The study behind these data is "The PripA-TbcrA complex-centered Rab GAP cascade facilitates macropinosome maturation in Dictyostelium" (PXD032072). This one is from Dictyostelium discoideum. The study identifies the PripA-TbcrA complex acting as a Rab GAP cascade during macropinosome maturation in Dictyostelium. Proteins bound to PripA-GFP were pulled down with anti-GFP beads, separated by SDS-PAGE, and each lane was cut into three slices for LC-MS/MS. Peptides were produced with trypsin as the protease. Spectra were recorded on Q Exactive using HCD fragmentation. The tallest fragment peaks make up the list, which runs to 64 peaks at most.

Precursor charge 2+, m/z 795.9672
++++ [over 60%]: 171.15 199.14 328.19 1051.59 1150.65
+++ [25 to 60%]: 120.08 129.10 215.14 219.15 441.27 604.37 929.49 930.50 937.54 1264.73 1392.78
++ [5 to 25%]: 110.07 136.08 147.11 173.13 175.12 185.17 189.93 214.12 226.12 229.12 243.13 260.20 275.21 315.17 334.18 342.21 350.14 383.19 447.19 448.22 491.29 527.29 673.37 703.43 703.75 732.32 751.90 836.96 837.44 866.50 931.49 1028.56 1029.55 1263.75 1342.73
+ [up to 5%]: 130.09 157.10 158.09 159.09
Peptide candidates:
  VVEIVNAYVLTDKK, probability 0.99
Modifications: none | Calculated monoisotopic mass: 1589.9029 Da | Precursor error: +10.7 ppm | Bonds covered: 11 of 13 | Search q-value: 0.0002 | Protein: Major vault protein alpha (mvpA, P34118) | Protein's organism: Dictyostelium discoideum
Fragment matches: 147.11 y1; 275.21 y2; 491.29 y4; 604.37 y5; 703.43 y6; 866.50 y7; 937.54 y8; 1051.59 y9; 1150.65 y10; 1263.75 y11; 1392.78 y12; 199.14 b2; 328.19 b3; 441.27 b4; 129.10 y1-H2O; 130.09 y1-NH3; 171.15 a2; 214.12 internal VN; 215.14 internal LT; 229.12 internal VE; 243.13 internal EI; 334.18 internal AYV; 342.21 internal VEI; 448.22 internal VNAY; 136.08 Imm-Y